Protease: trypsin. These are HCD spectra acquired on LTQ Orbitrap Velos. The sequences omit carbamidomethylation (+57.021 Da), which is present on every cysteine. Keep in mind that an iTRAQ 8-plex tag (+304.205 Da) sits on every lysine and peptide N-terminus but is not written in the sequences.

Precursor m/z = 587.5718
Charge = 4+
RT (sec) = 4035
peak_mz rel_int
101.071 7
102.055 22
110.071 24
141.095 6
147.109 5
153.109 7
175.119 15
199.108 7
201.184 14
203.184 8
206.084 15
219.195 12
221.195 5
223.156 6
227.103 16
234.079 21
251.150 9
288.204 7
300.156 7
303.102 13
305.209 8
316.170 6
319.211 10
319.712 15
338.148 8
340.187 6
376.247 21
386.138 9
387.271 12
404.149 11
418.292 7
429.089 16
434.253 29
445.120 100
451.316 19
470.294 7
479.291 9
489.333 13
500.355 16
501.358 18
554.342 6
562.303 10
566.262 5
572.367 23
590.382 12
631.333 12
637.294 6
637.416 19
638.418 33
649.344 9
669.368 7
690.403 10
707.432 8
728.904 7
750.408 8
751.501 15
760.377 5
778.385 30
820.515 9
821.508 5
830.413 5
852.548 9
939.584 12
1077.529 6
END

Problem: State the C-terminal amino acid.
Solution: That is lysine (K).

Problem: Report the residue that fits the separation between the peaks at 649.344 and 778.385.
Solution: The residue matching the gap of 129.041 is glutamate (E), residue mass 129.043.

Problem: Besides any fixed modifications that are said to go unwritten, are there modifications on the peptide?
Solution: No reportable modification.

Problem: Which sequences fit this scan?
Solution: EQSELADLAEHIQQK (confidence 0.99)

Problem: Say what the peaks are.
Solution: 101.07 imm(Q), 102.06 imm(E), 110.07 imm(H), 300.16 internal LAD, 305.21 cleaved tag, 338.15 internal AEH, 434.25 b1, 451.32 y1, 479.29 y5++, 631.33 b3-H2O, 649.34 b3, 690.40 y3-NH3, 707.43 y3, 728.90 y10++, 760.38 b4-H2O, 778.39 b4, 820.52 y4, 821.51 y4 13C, 1077.53 b7

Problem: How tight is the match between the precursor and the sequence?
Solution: The computed m/z is 587.5733; the error is therefore -2.5 ppm.

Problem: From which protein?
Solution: Conserved oligomeric Golgi complex subunit 3 (Cog3, A0ABK0LEZ8, Rattus norvegicus), residues 248 to 262.